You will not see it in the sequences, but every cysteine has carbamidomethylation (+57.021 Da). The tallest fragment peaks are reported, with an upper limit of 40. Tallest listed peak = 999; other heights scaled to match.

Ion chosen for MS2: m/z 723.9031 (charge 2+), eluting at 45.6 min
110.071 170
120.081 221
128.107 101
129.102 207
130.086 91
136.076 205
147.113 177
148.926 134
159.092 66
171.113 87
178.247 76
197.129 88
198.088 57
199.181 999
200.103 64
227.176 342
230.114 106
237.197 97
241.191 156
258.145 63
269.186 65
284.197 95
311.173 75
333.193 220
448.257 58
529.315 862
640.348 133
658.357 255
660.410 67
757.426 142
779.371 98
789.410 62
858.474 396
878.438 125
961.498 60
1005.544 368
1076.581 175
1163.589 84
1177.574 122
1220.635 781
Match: IIGSAFTVEPVWK
Probability: 0.99
Mods: none
Monoisotopic mass: 1445.7919 Da
Error: -0.1 ppm
Matched intensity: 74%
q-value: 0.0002
Identified fragments: [(120.08, "imm. F"), (129.10, "y1-H2O"), (130.09, "y1-NH3"), (147.11, "y1"), (159.09, "imm. W"), (171.11, "internal-IG"), (197.13, "internal-PV"), (199.18, "a2"), (227.18, "b2"), (258.15, "internal-IGS"), (284.20, "b3"), (333.19, "y2"), (529.32, "y4"), (640.35, "y5-H2O"), (658.36, "y5"), (757.43, "y6"), (858.47, "y7"), (1005.54, "y8"), (1076.58, "y9"), (1220.64, "y11")]

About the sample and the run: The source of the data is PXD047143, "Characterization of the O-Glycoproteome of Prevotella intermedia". Origin (species): Prevotella intermedia ATCC 25611 = DSM 20706. The peptides result from digestion with trypsin. MS instrument: Orbitrap Fusion Lumos.